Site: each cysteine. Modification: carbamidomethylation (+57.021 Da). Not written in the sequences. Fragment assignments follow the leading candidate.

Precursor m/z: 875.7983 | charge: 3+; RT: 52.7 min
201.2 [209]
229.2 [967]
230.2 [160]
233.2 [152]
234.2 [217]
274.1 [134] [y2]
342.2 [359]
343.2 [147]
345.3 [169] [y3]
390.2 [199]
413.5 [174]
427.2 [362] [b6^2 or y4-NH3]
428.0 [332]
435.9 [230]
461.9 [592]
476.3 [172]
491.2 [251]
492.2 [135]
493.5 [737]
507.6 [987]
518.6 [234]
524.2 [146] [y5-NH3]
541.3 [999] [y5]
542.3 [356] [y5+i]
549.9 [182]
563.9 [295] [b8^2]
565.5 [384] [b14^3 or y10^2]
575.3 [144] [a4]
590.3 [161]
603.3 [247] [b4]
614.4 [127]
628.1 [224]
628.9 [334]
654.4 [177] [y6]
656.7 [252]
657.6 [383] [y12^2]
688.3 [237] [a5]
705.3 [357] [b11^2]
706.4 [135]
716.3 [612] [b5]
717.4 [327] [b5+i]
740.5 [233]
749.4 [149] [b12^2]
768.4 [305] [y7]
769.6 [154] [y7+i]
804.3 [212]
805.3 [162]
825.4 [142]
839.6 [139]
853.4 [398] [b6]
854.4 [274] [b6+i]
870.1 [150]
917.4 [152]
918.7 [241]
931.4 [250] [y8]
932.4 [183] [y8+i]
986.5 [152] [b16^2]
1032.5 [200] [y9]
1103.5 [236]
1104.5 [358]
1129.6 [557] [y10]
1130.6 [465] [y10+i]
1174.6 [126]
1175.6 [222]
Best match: RLWFLHCLEGPSPTYNIPVAVR
Estimated probability: 99%
Molecular formula: C122H185N33O30S
Bond coverage: 14 of 21
Source protein: Dimodular nonribosomal peptide synthase (dhbF, P45745)
Neutral mass: 2624.373 Da
Order taken from the database: R1-F4, C7-L8, E9-G10, P18-V19, V21-R22

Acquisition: Sample from Bacillus subtilis subsp. subtilis NCIB 3610 = ATCC 6051 = DSM 10. Time-resolved study of metabolic remodeling during pellicle biofilm development in Bacillus subtilis, combining metabolomics, transcriptomics and proteomics. Biofilm cells were sampled at time points from 8 to 32 hours of growth; these runs are proteomic analyses of late biofilm time points. Proteins were digested with trypsin. The fragments were produced by HCD. Low-resolution MS/MS; allow 0.5 m/z on fragment masses.